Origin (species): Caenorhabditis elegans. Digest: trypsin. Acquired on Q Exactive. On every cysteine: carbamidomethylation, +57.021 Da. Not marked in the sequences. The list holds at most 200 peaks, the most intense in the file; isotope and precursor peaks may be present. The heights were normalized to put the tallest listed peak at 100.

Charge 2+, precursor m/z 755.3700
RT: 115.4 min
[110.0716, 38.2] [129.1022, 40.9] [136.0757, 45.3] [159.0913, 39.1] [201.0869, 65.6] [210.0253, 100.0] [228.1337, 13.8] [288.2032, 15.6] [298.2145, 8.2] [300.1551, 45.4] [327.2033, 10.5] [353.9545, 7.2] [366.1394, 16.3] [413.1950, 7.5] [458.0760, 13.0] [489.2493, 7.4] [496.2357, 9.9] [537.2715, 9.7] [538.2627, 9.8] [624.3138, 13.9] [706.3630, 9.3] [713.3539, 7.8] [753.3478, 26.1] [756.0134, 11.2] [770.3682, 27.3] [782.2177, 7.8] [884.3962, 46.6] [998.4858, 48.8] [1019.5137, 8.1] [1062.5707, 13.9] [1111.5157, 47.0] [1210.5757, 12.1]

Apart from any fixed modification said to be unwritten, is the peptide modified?
Nope.

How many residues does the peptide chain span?
14 amino acid residues.

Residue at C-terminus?
R (arginine).

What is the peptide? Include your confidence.
AEVVNLMESAGFSR
Est. probability: 99%
Other candidates: nothing close

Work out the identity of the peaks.
201.0869  b2
300.1551  b3
327.2033  internal-VNL
496.2357  b5-17
537.2715  y5
624.3138  y6
753.3478  y7
884.3962  y8
1111.5157  y10
1210.5757  y11

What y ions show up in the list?
y5, y6, y7, y8, y10 and y11.

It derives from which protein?
Structural maintenance of chromosomes protein 3 (smc-3, B2FDA8), residues 120 to 133.

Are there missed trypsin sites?
No missed sites.

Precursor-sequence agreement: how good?
-2.6 ppm, based on a calculated m/z of 755.3719.